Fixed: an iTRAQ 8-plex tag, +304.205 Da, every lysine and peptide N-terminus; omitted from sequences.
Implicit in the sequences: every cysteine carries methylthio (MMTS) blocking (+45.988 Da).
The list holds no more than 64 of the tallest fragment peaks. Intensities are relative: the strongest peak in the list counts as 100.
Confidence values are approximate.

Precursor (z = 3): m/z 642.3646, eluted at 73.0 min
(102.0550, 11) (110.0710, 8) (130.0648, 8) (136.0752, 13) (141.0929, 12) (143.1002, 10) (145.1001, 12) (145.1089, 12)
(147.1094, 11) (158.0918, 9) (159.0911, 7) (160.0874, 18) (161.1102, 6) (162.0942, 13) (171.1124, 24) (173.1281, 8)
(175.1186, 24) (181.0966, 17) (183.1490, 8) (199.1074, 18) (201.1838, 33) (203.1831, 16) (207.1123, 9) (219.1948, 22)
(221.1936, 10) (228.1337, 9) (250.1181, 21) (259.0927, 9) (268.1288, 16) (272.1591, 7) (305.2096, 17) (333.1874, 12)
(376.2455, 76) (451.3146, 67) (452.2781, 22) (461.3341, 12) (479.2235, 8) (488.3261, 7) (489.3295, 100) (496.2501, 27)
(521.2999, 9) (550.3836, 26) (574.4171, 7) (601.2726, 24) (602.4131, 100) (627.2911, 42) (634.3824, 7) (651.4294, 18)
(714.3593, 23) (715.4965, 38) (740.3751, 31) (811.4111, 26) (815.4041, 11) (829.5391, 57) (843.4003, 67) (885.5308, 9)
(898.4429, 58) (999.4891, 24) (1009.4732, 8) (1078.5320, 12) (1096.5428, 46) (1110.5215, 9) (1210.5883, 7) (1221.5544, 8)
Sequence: AILLNPTSAIMYGTR (prob. 99%)
PTMs: only the fixed ones; Matched intensity: 58%; Bonds covered: 13 of 14; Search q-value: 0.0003; Precursor neutral mass: 1924.072 Da
Explained peaks: 136.0752: imm Y, 158.0918: y1-NH3, 171.1124: int. PT-CO, 175.1186: y1, 181.0966: int. PT-H2O, 199.1074: int. PT, 228.1337: int. LN, 272.1591: int. SAI, 305.2096: intact tag, 333.1874: y3, 376.2455: b1, 461.3341: a2, 479.2235: y4-NH3, 489.3295: b2, 496.2501: y4, 574.4171: a3, 602.4131: b3, 627.2911: y5, 715.4965: b4, 740.3751: y6, 811.4111: y7, 829.5391: b5, 898.4429: y8, 999.4891: y9, 1078.5320: y10-H2O, 1096.5428: y10, 1210.5883: y11
Likely co-fragmented peptide: FCLEPTSFTVK (3+, m/z 642.68): 451.3146: y1, 550.3836: y2, 601.2726: b2, 651.4294: y3, 714.3593: b3, 843.4003: b4, 885.5308: y5

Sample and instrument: The sample analysed here came from Triticum aestivum. Protein digestion was performed with trypsin. Instrument of acquisition: Q Exactive HF.